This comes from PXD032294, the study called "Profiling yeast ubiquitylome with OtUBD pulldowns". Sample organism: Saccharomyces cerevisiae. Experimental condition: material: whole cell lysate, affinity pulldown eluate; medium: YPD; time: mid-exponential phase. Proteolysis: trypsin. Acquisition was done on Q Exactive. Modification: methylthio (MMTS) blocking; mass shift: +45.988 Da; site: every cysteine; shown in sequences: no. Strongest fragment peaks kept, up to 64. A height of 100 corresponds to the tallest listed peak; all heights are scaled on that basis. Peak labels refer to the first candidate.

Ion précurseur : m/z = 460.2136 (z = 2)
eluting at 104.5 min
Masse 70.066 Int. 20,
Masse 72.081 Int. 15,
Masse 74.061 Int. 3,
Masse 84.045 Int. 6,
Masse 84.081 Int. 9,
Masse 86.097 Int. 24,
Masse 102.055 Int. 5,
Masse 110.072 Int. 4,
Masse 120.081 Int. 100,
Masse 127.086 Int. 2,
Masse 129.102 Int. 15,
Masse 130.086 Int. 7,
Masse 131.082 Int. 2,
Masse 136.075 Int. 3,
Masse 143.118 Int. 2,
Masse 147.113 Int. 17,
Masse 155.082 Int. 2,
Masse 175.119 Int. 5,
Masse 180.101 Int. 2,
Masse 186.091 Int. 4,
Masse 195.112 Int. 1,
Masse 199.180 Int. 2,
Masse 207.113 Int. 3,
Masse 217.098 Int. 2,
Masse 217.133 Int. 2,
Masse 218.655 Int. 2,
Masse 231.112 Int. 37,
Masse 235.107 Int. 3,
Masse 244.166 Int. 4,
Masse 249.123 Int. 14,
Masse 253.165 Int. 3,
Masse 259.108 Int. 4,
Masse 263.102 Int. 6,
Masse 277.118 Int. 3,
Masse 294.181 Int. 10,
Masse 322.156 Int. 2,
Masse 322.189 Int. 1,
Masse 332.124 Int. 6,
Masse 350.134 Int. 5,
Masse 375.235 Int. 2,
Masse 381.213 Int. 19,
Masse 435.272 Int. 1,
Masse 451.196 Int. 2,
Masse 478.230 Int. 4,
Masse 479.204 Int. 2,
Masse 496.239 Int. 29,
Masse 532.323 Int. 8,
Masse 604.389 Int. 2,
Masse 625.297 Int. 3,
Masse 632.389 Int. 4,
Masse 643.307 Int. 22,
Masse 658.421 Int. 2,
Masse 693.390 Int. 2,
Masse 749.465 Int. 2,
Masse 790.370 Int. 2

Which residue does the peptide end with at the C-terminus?
K, that is, lysine.

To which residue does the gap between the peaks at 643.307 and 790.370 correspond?
The peaks are 147.063 apart, matching phenylalanine (F) with residue mass 147.068.

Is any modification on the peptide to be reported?
No modification to report.

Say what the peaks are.
147.113 y1 | 294.181 y2 | 381.213 y3 | 496.239 y4 | 643.307 y5 | 322.156 y5(2+) | 790.370 y6 | 277.118 b2 | 129.102 y1-H2O | 130.086 y1-NH3 | 478.230 y4-H2O | 625.297 y5-H2O | 259.108 b2-H2O | 102.055 a1 | 249.123 a2 | 207.113 int SF-CO | 217.098 int SF-H2O | 235.107 int SF | 263.102 int FD | 332.124 int FDS-H2O | 350.134 int FDS | 84.045 immonium E-H2O | 84.081 immonium K-NH3 | 120.081 immonium F

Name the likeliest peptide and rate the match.
EFFDSFK
How sure: firm, 99%

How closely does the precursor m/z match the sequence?
Error in ppm: +0.3 (calculated m/z 460.2134).

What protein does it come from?
Valine/tyrosine/tryptophan amino-acid permease 1 (TAT1, P38085), residues 65 to 71.